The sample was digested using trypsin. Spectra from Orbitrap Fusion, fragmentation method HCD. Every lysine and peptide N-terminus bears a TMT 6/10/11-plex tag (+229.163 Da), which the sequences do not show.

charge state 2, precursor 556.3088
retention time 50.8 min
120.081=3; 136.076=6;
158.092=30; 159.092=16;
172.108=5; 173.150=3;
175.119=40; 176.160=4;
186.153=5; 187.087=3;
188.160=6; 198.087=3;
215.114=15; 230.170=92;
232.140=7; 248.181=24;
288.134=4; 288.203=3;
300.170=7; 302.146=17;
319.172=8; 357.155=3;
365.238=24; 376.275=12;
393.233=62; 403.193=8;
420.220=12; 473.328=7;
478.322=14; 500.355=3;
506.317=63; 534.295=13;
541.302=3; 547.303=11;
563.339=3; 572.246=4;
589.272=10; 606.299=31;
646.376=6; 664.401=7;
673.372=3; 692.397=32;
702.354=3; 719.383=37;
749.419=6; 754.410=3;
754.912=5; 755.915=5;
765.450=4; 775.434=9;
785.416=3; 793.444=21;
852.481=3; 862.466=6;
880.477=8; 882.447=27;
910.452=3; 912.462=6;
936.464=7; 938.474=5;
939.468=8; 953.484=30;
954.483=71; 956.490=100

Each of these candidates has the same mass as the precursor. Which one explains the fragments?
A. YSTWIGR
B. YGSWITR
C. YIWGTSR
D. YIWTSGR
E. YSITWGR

Best fit: D

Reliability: very strong, 99%
Interpreted peaks:
136.076,imm(Y)
158.092,y_1-NH3
159.092,imm(W)
175.119,y_1
215.114,y_2-NH3
230.170,whole tag
232.140,y_2
288.134,WT internal
300.170,IW internal
302.146,y_3-NH3
319.172,y_3
365.238,a_1
393.233,b_1
403.193,y_4-NH3
420.220,y_4
478.322,a_2
506.317,b_2
547.303,precursor-H2O²⁺
589.272,y_5-NH3
606.299,y_5
664.401,a_3
692.397,b_3
702.354,y_6-NH3
719.383,y_6
765.450,a_4
775.434,b_4-H2O
793.444,b_4
852.481,a_5
862.466,b_5-H2O
880.477,b_5